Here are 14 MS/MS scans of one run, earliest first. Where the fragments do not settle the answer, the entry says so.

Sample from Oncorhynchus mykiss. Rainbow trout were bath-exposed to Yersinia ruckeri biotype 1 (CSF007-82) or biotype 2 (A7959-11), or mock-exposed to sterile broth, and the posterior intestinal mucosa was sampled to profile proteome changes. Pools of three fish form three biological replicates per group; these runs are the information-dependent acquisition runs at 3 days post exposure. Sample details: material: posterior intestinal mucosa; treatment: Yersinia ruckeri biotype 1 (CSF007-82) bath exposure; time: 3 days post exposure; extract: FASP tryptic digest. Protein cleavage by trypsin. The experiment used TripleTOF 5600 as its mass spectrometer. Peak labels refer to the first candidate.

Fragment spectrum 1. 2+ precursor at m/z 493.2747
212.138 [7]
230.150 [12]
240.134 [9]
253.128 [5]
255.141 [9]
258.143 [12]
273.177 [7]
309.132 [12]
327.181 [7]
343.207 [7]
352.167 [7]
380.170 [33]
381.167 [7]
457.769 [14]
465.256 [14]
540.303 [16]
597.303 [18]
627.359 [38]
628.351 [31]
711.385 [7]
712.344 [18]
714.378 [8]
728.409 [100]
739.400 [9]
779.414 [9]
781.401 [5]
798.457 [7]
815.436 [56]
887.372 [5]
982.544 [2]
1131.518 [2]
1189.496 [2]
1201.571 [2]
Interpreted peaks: 343.21: y3 +APR | 728.41: y7 | 258.14: b3 +VSA | 714.38: b8 | 255.14: y2-NH3 | 711.39: y7-NH3 | 240.13: b3-H2O | 230.15: a3
Match: VSAAKDAAPR
Estimated confidence: less likely, 35%
Other possibilities: nothing close

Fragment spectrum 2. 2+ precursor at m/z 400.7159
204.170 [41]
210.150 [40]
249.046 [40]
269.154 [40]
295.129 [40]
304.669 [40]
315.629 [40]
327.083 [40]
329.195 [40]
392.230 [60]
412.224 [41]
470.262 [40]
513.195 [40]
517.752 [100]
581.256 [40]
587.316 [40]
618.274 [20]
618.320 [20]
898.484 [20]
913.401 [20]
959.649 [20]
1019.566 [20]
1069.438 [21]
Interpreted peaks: -
Match: unknown

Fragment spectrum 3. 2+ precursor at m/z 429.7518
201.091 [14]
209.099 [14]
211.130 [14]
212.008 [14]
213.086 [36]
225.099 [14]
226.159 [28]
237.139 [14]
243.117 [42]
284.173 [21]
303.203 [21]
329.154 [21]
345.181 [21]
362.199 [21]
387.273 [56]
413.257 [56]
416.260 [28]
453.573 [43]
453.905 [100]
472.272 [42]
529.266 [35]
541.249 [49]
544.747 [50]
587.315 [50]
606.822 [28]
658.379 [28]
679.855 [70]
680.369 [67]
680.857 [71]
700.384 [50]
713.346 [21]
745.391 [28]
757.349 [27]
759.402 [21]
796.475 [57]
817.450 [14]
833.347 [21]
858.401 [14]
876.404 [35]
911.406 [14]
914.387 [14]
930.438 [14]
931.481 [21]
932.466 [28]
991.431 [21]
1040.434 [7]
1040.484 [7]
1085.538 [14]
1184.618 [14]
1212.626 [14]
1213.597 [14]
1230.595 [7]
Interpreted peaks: -
Match: not identified

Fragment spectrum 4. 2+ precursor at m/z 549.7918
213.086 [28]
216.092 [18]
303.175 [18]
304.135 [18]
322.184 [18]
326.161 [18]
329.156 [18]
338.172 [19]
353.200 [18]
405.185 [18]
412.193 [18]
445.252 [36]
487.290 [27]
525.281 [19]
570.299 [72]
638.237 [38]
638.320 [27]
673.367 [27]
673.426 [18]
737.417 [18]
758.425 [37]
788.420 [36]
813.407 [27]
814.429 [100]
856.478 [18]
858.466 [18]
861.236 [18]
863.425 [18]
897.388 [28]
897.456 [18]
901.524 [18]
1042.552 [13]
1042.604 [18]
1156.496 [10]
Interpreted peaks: -
Match: no peptide assigned

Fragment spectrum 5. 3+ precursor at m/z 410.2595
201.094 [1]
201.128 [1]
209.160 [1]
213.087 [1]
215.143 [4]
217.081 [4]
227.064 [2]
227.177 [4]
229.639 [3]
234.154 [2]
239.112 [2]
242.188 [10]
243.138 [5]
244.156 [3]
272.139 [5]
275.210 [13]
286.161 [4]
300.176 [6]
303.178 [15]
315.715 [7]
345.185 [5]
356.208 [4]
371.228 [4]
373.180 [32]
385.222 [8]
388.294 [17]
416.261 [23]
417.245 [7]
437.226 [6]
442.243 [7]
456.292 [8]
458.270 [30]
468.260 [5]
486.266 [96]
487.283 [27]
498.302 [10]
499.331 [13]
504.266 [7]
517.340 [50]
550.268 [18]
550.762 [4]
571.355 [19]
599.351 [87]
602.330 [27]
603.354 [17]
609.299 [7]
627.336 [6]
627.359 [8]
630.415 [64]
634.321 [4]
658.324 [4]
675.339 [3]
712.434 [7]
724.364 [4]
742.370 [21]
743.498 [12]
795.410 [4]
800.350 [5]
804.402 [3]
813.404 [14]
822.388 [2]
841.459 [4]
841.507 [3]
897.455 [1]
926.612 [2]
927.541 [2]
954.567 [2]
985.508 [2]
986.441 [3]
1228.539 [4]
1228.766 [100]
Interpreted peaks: -
Match: none found

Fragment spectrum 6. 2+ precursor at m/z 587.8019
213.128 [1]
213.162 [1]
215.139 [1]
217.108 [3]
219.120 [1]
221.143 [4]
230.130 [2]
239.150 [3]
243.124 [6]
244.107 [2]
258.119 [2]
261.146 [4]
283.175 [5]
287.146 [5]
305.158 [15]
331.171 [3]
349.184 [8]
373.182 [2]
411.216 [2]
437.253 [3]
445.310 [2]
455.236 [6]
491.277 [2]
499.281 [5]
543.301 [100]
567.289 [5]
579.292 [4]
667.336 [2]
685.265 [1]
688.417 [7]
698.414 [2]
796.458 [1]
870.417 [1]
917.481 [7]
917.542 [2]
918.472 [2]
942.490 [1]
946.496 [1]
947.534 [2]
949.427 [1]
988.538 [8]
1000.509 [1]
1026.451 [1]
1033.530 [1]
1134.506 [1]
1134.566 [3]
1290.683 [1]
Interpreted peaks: 445.31: y4 | 688.42: y6 +GW | 917.48: y8 +ND | 988.54: y9 +A | 258.12: b2 +WA | 230.13: a2 | 579.29: parent-NH3++
Match: WANDGWGLKK
Estimated confidence: about even, 50%
Other possibilities: nothing close

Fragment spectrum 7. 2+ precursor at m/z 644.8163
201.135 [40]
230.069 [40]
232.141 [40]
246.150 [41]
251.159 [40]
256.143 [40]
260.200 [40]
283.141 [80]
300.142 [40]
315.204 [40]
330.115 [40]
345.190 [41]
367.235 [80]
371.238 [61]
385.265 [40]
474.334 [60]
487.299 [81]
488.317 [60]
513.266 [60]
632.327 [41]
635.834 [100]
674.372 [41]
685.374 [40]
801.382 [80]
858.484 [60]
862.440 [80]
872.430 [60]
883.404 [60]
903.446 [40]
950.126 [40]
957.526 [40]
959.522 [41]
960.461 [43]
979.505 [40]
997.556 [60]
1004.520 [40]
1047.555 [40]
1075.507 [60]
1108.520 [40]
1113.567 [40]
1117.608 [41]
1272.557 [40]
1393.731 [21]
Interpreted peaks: -
Match: unidentified

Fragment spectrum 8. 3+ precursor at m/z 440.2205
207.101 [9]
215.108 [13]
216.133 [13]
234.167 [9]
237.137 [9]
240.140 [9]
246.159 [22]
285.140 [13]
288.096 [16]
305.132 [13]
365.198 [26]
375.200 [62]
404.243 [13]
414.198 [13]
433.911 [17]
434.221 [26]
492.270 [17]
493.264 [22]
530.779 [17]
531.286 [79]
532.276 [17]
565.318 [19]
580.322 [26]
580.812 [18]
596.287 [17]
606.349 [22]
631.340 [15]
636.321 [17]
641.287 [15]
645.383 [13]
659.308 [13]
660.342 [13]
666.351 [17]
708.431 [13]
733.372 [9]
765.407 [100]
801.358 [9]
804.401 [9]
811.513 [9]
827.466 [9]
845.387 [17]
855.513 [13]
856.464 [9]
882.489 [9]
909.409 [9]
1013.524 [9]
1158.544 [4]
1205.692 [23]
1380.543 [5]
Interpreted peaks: 246.16: y2 +AR | 375.20: y3 +E | 531.29: y5 +GV | 660.34: y6 +E | 365.20: b3 +LNH | 845.39: b7 | 414.20: b7-H2O++ | 434.22: parent-H2O+++
Match: LNHFFEGVEAR
Estimated confidence: more likely than not, 75%
Other possibilities: nothing close

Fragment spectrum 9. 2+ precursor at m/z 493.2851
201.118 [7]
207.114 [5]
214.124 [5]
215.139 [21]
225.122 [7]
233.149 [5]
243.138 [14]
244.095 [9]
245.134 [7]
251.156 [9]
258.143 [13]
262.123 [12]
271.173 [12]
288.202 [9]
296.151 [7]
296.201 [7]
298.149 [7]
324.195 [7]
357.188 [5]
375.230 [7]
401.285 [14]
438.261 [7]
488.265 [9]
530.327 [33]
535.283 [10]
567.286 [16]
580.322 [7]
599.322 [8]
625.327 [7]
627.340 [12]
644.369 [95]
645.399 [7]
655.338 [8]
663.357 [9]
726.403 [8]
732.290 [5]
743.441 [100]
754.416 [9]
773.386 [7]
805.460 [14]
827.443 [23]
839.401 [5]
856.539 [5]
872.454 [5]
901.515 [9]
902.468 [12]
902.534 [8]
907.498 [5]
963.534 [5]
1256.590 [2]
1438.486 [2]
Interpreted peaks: 288.20: y2 +LR | 401.29: y3 +I | 530.33: y4 +E | 644.37: y5 +N | 743.44: y6 +V | 243.14: b2 +EL | 271.17: y2-NH3 | 627.34: y5-NH3 | 726.40: y6-NH3 | 225.12: b2-H2O | 324.20: b3-H2O | 215.14: a2
Match: ELVNEILR
Estimated confidence: almost certain, 98%
Other possibilities: nothing close
Modifications: none; Formula: C43H76N12O14; Intensity explained: 52%; Cleavages seen: 5 of 7

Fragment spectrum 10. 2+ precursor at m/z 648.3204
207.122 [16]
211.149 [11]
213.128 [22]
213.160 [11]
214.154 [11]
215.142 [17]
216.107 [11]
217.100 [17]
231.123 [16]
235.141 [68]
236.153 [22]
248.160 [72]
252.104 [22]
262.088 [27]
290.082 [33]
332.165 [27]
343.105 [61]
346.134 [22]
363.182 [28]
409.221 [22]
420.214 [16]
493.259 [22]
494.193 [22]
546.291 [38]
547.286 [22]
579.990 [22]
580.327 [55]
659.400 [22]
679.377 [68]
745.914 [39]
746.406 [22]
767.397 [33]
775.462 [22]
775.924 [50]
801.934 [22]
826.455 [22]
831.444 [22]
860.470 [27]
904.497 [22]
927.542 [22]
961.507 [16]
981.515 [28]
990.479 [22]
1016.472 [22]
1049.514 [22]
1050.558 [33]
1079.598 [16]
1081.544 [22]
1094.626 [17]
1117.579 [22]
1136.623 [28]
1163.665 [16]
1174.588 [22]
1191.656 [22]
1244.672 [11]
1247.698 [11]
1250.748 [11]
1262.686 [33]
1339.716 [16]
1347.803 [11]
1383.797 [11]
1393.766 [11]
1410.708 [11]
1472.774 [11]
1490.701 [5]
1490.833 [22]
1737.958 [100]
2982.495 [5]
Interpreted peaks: -
Match: unidentified

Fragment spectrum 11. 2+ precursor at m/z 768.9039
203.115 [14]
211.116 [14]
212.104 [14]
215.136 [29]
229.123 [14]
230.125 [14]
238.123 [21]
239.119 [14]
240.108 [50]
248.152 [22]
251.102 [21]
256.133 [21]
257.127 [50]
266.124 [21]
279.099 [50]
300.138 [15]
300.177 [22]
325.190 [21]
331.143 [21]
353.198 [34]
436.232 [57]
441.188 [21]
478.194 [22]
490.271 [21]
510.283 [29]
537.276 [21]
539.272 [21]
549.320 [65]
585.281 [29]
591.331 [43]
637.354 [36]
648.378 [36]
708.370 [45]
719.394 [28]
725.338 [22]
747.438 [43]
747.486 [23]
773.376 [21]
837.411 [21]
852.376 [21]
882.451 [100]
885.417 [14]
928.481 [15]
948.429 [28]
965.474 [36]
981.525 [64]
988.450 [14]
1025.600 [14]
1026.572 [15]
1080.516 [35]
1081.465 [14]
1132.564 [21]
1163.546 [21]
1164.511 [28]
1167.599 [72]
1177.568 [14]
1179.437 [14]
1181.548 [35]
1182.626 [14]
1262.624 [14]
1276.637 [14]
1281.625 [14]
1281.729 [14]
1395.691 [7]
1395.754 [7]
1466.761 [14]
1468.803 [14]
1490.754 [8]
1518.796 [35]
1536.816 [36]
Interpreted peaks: 591.33: y5 | 719.39: y6 +Q | 882.45: y7 +Y | 981.53: y8 +V | 1167.60: y9 +W | 257.13: b2 +QQ | 637.35: b5-H2O | 928.48: b7-H2O
Match: QQLWVYQTELTK
Estimated confidence: highly likely, 85%
Other possibilities: nothing close
Modifications: none; Formula: C71H109N17O21; Intensity explained: 22%; Cleavages seen: 6 of 11

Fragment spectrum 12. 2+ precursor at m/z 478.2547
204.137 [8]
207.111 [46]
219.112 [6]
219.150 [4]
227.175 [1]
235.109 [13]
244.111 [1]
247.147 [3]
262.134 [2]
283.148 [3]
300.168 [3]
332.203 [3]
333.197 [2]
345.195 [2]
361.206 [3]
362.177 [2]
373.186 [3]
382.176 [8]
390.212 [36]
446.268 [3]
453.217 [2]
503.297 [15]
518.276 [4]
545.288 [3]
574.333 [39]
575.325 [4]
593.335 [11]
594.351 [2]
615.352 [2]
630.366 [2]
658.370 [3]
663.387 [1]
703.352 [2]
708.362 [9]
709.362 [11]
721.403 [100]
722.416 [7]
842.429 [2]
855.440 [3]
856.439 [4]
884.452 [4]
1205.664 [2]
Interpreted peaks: -
Match: unassigned

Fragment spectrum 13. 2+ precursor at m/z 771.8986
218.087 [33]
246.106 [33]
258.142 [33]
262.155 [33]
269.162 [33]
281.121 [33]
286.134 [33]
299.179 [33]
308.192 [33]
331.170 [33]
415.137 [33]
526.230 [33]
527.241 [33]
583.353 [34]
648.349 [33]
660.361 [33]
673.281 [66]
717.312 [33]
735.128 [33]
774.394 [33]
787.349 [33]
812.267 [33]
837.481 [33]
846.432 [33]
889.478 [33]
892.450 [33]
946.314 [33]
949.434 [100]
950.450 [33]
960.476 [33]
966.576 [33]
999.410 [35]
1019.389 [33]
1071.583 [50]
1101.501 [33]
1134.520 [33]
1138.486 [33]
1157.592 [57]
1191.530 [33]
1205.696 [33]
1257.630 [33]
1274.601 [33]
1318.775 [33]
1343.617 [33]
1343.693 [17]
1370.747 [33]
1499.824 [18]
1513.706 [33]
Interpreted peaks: -
Match: no peptide assigned

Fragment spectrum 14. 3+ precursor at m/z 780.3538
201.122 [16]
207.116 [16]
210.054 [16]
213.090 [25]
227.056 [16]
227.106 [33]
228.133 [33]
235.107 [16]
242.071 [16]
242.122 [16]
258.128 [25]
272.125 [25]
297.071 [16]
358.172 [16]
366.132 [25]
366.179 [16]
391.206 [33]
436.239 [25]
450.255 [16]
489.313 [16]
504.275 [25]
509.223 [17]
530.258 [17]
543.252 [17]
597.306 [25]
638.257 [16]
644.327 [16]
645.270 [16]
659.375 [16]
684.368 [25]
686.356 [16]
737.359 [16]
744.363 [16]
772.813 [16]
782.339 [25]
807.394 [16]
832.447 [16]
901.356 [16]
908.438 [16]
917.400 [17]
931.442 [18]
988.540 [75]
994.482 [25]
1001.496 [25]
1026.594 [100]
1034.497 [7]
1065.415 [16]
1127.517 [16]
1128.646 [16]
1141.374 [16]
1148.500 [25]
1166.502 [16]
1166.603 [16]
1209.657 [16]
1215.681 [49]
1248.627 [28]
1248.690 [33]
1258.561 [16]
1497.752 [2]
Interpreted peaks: -
Match: no reliable match